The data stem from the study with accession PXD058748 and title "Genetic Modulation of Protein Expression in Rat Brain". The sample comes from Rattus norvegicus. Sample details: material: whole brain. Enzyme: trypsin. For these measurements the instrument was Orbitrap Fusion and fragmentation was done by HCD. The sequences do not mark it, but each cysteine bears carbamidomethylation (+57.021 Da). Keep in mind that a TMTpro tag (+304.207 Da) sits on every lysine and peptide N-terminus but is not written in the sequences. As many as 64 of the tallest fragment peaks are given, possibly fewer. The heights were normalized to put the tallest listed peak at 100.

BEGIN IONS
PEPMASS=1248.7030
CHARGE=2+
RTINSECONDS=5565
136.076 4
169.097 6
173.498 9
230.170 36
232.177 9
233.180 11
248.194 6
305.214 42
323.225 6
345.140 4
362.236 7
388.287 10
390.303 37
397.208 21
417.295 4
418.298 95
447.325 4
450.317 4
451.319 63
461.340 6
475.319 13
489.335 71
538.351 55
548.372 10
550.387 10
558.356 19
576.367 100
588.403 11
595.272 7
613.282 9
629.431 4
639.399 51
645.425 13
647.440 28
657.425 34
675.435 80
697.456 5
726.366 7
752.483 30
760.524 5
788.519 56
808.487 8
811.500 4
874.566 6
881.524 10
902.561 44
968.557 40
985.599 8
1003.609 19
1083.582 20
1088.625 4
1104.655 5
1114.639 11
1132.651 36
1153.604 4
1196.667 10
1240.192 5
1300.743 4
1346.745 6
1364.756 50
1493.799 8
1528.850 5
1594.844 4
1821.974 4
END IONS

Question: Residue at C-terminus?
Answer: The residue is lysine (K).

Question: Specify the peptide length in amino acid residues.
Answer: 18 residues long.

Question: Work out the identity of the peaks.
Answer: 451.319: y1 +K; 538.351: y2 +S; 639.399: y3 +T; 752.483: y4 +L; 881.524: y5 +E; 968.557: y6 +S; 1083.582: y7 +D; 1196.667: y8 +L; 1364.756: y10 +PA; 1493.799: y11 +E; 1594.844: y12 +T; 1821.974: y14 +LN; 418.298: b1 +L; 489.335: b2 +A; 576.367: b3 +S; 675.435: b4 +V; 788.519: b5 +L; 902.561: b6 +N; 1003.609: b7 +T; 1132.651: b8 +E; 1300.743: b10 +PA; 1528.850: b12 +LD; 1346.745: y10-H2O; 558.356: b3-H2O; 657.425: b4-H2O; 985.599: b7-H2O; 1114.639: b8-H2O; 390.303: a1; 461.340: a2; 548.372: a3; 647.440: a4; 760.524: a5; 874.566: a6; 1104.655: a8; 1240.192: parent-NH3^2; 169.097: PA internal; 345.140: NTE internal; 397.208: PALD internal; 613.282: PALDSE internal; 305.214: cleaved tag

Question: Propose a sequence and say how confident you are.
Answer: LASVLNTEPALDSELTSK
Est. probability: 99%
Other contenders: n/a

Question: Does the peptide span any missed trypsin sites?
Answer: Count: 0.

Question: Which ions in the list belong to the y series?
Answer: y1, y2, y3, y4, y5, y6, y7, y8, y10, y11, y12 and y14.

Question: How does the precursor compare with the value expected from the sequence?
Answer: The m/z calculates to 1248.7063, so the error is -2.6 ppm.

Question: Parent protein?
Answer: Dipeptidyl peptidase 3 (Dpp3, O55096), residues 216 to 233; it is shared, with other genes numbering 2.